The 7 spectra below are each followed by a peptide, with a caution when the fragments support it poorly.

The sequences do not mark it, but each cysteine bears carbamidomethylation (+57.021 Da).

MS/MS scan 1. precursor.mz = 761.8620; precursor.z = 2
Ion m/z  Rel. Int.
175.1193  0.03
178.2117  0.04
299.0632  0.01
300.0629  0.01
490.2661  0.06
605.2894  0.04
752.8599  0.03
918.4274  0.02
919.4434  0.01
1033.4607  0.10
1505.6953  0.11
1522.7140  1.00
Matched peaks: y1 +R = 175.1193 | y4 +VSE = 490.2661 | y5 +D = 605.2894 | b8 = 918.4274 | b9 +D = 1033.4607 | parent-H2O++ = 752.8599 | parent = 1522.7140
Candidates:
* RSLSMEVDDVSER | 90%
Theoretical neutral mass: 1521.7093 Da; Precursor error: +0.1 ppm; Intensity explained: 88%; Bond coverage: 3 of 12; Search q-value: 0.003

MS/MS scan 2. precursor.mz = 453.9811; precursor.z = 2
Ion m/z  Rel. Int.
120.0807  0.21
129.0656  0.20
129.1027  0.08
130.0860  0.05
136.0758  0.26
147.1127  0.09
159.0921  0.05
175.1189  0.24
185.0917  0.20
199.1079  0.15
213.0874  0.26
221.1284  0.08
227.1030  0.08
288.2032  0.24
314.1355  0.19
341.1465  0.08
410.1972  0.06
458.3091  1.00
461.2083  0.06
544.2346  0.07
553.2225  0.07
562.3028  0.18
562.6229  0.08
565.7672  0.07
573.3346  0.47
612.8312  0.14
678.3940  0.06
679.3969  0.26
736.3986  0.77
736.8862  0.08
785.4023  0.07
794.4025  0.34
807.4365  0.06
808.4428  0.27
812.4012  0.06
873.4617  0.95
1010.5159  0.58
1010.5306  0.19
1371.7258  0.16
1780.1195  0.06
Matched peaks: no ion series assigned
Candidates: unidentified

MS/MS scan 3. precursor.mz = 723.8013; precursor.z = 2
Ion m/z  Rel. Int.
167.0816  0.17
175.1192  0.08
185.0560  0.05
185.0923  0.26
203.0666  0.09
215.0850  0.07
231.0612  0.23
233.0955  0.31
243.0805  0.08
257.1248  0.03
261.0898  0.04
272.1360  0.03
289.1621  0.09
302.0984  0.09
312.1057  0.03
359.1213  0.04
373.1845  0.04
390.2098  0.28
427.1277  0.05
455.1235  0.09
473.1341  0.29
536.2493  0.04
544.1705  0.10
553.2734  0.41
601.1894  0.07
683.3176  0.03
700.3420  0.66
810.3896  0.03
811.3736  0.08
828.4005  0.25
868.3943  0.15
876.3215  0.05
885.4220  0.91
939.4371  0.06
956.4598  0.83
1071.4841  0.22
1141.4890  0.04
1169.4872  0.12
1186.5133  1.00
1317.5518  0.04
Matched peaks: no ion series assigned
Candidates: none found

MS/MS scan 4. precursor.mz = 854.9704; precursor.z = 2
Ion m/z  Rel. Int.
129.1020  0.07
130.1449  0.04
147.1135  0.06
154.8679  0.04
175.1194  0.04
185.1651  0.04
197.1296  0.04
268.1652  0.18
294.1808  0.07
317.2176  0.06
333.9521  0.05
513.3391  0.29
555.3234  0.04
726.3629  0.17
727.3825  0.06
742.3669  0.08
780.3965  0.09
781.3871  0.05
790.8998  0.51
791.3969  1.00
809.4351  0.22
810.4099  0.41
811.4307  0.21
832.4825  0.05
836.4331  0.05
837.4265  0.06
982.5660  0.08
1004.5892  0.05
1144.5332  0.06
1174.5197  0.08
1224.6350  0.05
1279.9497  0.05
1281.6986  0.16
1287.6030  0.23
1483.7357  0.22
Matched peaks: y1 +K = 147.1135 | y3 +AV = 317.2176 | y5 +PV = 513.3391 | y12 = 982.5660 | y17 = 1281.6986 | b10 = 727.3825 | y1-H2O = 129.1020 | b3-H2O = 268.1652
Candidates:
* ATLAAGGGGAGGGGAGLPVAVK | 60%

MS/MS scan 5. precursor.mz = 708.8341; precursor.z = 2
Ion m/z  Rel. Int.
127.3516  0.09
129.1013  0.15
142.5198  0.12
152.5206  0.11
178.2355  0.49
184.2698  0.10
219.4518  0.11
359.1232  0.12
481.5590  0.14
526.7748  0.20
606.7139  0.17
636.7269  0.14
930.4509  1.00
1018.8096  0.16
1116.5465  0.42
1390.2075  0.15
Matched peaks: y8 = 930.4509 | b3 +DQD = 359.1232
Candidates:
* DQDKPTEEAVER | 60%

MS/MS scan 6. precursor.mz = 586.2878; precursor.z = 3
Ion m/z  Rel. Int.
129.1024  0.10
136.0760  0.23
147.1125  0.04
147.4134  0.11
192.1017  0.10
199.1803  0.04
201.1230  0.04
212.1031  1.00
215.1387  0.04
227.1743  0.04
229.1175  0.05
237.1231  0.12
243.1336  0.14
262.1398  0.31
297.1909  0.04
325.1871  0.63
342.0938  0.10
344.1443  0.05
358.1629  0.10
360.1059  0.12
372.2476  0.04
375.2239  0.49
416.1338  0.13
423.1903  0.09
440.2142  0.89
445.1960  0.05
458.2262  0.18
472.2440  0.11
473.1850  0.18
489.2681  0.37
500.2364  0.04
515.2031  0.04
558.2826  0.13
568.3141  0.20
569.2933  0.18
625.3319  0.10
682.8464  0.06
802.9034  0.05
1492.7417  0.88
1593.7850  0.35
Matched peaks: y6++ = 372.2476 | y10++ = 625.3319 | y11++ +D = 682.8464 | y13 +GA = 1492.7417 | y14 +T = 1593.7850 | a2 = 237.1231 | internal DED-H2O = 342.0938 | internal EDL = 358.1629 | internal DED = 360.1059 | internal DEDL = 473.1850 | imm Y = 136.0760
Candidates:
* YTGADFDEDLRSVLR | 65%

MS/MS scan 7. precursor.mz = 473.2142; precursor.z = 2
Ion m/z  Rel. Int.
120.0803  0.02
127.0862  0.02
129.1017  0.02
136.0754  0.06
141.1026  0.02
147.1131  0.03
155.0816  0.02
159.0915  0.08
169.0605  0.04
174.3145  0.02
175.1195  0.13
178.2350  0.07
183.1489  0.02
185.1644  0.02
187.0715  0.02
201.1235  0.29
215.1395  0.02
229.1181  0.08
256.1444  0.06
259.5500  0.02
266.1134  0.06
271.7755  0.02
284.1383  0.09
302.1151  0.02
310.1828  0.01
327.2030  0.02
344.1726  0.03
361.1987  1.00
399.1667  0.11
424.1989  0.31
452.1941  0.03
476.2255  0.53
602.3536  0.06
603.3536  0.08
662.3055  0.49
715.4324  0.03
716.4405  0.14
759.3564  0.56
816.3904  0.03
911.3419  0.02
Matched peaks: y1 +R = 175.1195 | y2 +W = 361.1987 | y3 +D = 476.2255 | y4 +W = 662.3055 | y5 +P = 759.3564 | b2 +EG = 187.0715 | y2-NH3 = 344.1726 | b2-H2O = 169.0605 | b3-H2O = 266.1134 | b4-H2O = 452.1941 | internal GP-CO = 127.0862 | internal GP = 155.0816 | internal PW-CO = 256.1444 | internal PW = 284.1383 | internal WD = 302.1151 | internal PWD = 399.1667 | imm W = 159.0915
Candidates:
* EGPWDWR | 99%
Theoretical neutral mass: 944.4141 Da; Precursor error: -0.2 ppm; Intensity explained: 70%; Bond coverage: 5 of 6; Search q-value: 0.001; Protein's organism: Trichoplusia ni

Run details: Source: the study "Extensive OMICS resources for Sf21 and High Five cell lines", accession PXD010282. Organisms in this study: Spodoptera frugiperda and Trichoplusia ni. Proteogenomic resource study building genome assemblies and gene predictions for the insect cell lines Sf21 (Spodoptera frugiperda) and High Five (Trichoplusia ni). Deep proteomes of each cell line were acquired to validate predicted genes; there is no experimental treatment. The digest was prepared with trypsin. Where isotope peaks gave a fragment's charge, it was converted to its singly charged m/z.